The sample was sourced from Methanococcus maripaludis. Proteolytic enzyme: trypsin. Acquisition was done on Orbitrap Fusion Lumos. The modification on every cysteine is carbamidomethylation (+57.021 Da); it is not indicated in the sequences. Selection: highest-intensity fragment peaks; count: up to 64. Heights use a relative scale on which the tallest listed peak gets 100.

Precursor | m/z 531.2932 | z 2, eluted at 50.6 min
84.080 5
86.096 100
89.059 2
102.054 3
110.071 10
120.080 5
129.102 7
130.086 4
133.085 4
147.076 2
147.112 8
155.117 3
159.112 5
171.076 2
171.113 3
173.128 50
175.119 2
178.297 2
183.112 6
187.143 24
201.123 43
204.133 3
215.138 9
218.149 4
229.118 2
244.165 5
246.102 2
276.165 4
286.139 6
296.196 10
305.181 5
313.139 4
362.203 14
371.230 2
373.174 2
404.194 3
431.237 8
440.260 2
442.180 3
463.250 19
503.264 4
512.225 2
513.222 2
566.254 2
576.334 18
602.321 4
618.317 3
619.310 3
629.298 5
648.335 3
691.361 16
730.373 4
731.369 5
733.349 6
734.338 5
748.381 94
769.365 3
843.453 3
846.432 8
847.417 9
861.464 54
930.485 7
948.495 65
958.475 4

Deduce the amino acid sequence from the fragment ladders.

Taking the precursor at m/z 531.2932 with its charge of 2+, we get a neutral mass of 1060.572 Da.

Reading from the C-terminal end, the y series starts at water plus a proton (19.018):
y1 147.112: +128.094 = K
y2 218.149: +71.037 = A
y3 305.181: +87.032 = S
y4 362.203: +57.022 = G
y5 463.250: +101.047 = T
y6 576.334: +113.084 = L/I
y7 691.361: +115.027 = D
y8 748.381: +57.020 = G
y9 861.464: +113.083 = L/I
y10 948.495: +87.031 = S
Last y ion to MH+: 113.08 = L/I

b series, read from the N-terminus, beginning at a proton (1.007):
b2 201.123: +200.116 = a gap consistent with L/I + S, or T + V
b4 371.230: +170.107 = a gap consistent with A + V, or G + L/I

We match the spectrum to ISIGDLTGSAK, calculated mass 1060.576 Da. The steps do not tell L from I, so the letters chosen there are not shown by the ladders.

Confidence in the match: secure
Fragment matches: 84.080 is imm K-NH3, 86.096 is imm L/I, 129.102 is y1-H2O, 130.086 is y1-NH3, 147.112 is y1, 171.113 is internal-IG, 173.128 is a2, 183.112 is b2-H2O, 187.143 is internal-LT-CO, 201.123 is b2, 215.138 is internal-LT, 218.149 is y2, 229.118 is internal-DL, 286.139 is internal-IGD, 296.196 is b3-H2O, 305.181 is y3, 362.203 is y4, 371.230 is b4, 431.237 is y9++, 463.250 is y5, 576.334 is y6, 691.361 is y7, 730.373 is y8-H2O, 748.381 is y8, 843.453 is y9-H2O, 861.464 is y9, 930.485 is y10-H2O, 948.495 is y10